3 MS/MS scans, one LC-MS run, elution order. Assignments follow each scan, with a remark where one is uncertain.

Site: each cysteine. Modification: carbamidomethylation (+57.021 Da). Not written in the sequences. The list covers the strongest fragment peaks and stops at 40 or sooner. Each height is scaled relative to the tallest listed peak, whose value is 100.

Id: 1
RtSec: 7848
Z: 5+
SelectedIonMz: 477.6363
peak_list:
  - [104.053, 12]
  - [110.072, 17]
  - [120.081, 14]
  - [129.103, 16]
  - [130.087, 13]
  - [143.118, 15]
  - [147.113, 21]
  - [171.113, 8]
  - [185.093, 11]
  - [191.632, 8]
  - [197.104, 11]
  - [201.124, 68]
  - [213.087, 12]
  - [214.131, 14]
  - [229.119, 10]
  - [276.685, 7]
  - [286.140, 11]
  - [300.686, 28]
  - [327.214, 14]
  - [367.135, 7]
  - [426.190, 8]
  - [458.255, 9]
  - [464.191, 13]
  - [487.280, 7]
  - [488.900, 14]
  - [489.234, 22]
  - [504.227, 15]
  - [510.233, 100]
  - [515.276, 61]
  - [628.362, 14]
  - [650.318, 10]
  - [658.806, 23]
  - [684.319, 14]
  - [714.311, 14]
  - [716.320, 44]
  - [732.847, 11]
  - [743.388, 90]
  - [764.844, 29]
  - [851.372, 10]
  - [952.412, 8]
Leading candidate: GRIMGLDLPDGGHLTHGFM[Oxidation]TDK (0.99)
Fragment annotation: 147.113 y1, 714.311 y6, 851.372 y7, 426.190 y7(2+), 952.412 y8, 658.806 y12(2+), 716.320 y13(2+), 764.844 y14(2+), 510.233 y14(3+), 214.131 b2, 327.214 b3, 458.255 b4, 515.276 b5, 628.362 b6, 743.388 b7, 129.103 y1-H2O, 130.087 y1-NH3, 650.318 y6-CH4SO, 684.319 y13-CH4SO(2+), 732.847 y14-CH4SO(2+), 197.104 b2-NH3, 487.280 a5, 143.118 internal GL-CO, 171.113 internal GL, 185.093 internal PD-CO, 201.124 internal LD-CO, 213.087 internal PD, 229.119 internal LD, 286.140 internal GLD, 367.135 internal DGGH, 464.191 internal PDGGH, 104.053 Imm-M, 110.072 Imm-H, 120.081 Imm-F

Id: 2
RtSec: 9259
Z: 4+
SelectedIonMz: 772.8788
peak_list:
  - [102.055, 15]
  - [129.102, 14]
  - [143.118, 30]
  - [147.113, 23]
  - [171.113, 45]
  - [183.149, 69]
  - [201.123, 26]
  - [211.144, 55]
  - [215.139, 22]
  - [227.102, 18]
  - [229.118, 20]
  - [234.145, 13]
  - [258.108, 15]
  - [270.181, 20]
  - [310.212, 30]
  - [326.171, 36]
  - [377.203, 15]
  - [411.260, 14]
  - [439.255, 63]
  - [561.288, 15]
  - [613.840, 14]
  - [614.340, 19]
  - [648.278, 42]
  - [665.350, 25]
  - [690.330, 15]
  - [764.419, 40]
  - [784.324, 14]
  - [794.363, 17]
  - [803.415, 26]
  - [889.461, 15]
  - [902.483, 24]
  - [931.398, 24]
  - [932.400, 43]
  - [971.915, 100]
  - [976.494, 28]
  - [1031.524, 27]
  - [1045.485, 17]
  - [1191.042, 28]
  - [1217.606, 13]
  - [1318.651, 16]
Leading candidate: GLVPIVEPEVIPDGDHDLEHCQYVTEK (0.60)
Fragment annotation: 147.113 y1, 377.203 y3, 971.915 y16(2+), 648.278 y16(3+), 1191.042 y20(2+), 794.363 y20(3+), 171.113 b2, 270.181 b3, 129.102 y1-H2O, 143.118 a2, 310.212 internal LVP, 326.171 internal VEP, 439.255 internal PIVE, 665.350 internal PIVEPE, 102.055 Imm-E

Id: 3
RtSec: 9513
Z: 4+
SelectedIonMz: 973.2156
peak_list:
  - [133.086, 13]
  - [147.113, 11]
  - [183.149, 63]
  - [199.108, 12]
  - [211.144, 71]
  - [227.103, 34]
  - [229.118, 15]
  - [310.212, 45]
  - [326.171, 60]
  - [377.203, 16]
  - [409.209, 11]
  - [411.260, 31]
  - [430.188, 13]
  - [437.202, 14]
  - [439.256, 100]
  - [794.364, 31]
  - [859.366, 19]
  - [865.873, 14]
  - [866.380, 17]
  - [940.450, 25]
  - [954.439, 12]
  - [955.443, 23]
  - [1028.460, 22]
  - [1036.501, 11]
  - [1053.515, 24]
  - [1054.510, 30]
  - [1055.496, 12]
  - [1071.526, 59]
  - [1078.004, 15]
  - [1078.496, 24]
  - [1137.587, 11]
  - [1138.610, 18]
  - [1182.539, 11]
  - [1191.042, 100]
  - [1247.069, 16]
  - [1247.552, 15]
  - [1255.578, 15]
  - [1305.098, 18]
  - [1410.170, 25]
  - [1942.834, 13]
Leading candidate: ASICQQNGLVPIVEPEVIPDGDHDLEHCQYVTEK (0.90)
Fragment annotation: 147.113 y1, 377.203 y3, 865.873 y14(2+), 1942.834 y16, 1028.460 y17(2+), 1078.004 y18(2+), 1191.042 y20(2+), 794.364 y20(3+), 1255.578 y21(2+), 1305.098 y22(2+), 1410.170 y24(2+), 940.450 y24(3+), 859.366 b8, 1071.526 b10, 1182.539 y20-NH3(2+), 1247.069 y21-NH3(2+), 954.439 b9-H2O, 955.443 b9-NH3, 1053.515 b10-H2O, 1054.510 b10-NH3, 183.149 internal PI-CO, 199.108 internal EP-CO, 211.144 internal PI, 227.103 internal EP, 229.118 internal VE, 310.212 internal LVP, 326.171 internal VEP, 439.256 internal PIVE, 866.380 y14(2+) 13C

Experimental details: Derived from Homo sapiens. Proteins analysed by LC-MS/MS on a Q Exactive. Conditions of this sample: method: Q Exactive, LC-MS/MS. Fragmentation by HCD.